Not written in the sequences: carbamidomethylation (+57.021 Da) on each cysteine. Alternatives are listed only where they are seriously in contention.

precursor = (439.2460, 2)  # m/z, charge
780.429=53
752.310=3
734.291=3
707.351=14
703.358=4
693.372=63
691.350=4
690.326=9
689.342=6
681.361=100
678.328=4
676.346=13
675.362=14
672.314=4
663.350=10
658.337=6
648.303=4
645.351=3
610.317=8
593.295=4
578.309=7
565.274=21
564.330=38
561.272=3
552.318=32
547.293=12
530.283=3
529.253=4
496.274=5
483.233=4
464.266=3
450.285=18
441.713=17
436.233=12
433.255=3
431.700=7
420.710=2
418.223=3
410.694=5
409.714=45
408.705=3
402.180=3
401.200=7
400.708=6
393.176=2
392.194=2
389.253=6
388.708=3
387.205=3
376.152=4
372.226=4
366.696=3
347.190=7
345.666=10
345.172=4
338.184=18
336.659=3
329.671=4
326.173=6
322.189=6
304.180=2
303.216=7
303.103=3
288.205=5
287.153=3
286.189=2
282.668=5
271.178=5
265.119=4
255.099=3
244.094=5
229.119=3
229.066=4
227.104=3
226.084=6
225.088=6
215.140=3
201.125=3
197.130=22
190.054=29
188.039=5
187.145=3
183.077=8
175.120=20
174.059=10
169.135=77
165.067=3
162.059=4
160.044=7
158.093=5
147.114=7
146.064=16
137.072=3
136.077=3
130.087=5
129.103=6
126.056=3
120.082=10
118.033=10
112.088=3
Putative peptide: PVEYTLR (prob. 0.99)
Molecular formula: C40H64N10O12
Theoretical neutral mass: 876.4705 Da
Error: +7.9 ppm
Share of listed intensity explained: 35%
Annotation: 112.088 imm. R-NH3, 136.077 imm. Y, 158.093 y1-NH3, 169.135 a2, 175.120 y1, 197.130 b2, 271.178 y2-NH3, 288.205 y2, 326.173 b3, 372.226 y3-NH3, 389.253 y3, 552.318 y4, 663.350 y5-H2O, 681.361 y5, 780.429 y6

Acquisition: This one is from Homo sapiens. MS2 fragmentation method: HCD.